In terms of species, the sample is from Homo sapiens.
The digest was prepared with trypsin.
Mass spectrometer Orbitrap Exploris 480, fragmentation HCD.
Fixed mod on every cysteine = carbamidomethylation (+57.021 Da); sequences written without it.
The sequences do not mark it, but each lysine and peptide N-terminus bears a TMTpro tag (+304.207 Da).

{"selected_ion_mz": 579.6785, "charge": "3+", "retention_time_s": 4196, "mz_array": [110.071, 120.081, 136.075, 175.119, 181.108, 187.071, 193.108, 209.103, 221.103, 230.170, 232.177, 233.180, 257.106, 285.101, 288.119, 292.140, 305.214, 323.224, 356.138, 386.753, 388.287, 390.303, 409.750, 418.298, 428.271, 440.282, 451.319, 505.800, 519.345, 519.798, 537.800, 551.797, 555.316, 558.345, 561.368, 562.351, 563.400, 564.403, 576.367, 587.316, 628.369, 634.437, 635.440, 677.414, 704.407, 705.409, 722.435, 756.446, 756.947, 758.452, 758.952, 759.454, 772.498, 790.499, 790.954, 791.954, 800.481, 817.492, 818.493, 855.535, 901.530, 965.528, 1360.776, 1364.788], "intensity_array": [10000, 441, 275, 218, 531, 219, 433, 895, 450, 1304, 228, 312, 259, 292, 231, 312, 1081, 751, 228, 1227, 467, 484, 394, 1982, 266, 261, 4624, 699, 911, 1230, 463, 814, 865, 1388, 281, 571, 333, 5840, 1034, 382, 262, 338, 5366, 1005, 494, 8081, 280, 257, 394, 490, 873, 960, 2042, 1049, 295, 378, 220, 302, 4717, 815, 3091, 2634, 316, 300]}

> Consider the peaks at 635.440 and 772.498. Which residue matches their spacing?
Gap of 137.058 observed, consistent with residue mass 137.059 for histidine (H).

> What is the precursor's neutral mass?
1736.014 Da = 3 × (m/z − 1.00728).

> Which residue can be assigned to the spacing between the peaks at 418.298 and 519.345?
The spacing comes out at 101.047. That corresponds to threonine (T), residue mass 101.048.

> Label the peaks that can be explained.
451.319 y1 +K | 564.403 y2 +L | 635.440 y3 +A | 772.498 y4 +H | 386.753 y4++ | 418.298 b1 +I | 519.345 b2 +T | 576.367 b3 +G | 705.409 b4 +E | 818.493 b5 +I | 965.528 b6 +M(+15.99) | 551.797 b7++ +H | 587.316 b8++ +A | 855.535 y5-CH4SO | 800.481 b5-H2O | 901.530 b6-CH4SO | 390.303 a1 | 677.414 a4 | 790.499 a5 | 558.345 p-CH4SO+++ | 181.108 internal HA-CO | 187.071 internal GE | 209.103 internal HA | 257.106 internal M(+15.99)H-CO | 285.101 internal M(+15.99)H | 288.119 internal TGE | 356.138 internal M(+15.99)HA | 110.071 immonium H | 305.214 intact tag

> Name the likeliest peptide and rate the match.
ITGEIM(+15.99)HALK
Confidence in the match: 99%
Alternatives: -

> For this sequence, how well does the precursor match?
The error is -0.9 ppm, given a calculated m/z of 579.6790.